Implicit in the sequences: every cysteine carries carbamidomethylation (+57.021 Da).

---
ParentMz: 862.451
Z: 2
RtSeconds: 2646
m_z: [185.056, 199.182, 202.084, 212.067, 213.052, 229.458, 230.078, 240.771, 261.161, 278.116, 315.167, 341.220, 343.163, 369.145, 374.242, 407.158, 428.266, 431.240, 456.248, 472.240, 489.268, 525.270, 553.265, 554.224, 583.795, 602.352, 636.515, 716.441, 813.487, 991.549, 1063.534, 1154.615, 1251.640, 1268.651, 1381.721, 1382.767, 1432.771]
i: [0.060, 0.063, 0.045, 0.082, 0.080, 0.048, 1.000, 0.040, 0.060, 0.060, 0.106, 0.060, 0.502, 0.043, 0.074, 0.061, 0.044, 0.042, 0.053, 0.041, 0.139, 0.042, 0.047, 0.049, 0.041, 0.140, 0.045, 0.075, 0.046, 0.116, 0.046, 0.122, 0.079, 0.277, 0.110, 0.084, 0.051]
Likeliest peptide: DNLINYEFILDNLK [firm]
PTMs: none | Chemical formula: C79H122N18O25 | Calculated monoisotopic mass: 1722.8829 Da
Annotated peaks:
mz,ion
202.08,a2
212.07,b2-H2O
213.05,b2-NH3
230.08,b2
261.16,int(FI)
278.12,int(NY)
315.17,a3
341.22,int(NLI)
343.16,b3
374.24,y3
407.16,int(NYE)
456.25,b4
472.24,y4-NH3
489.27,y4
553.27,b5-NH3
554.22,int(NYEF)
602.35,y5
991.55,y8
1154.62,y9
1251.64,y10-NH3
1268.65,y10
1381.72,y11

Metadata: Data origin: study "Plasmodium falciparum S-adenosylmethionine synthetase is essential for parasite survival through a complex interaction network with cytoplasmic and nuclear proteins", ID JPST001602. Sample details: organism: Plasmodium falciparum; strain: NF54; extract: streptavidin pull-down of biotinylated proteins; method: nanoLC-MS/MS Orbitrap Exploris 480 DDA positive mode. Digested with trypsin. The method of fragmentation was HCD.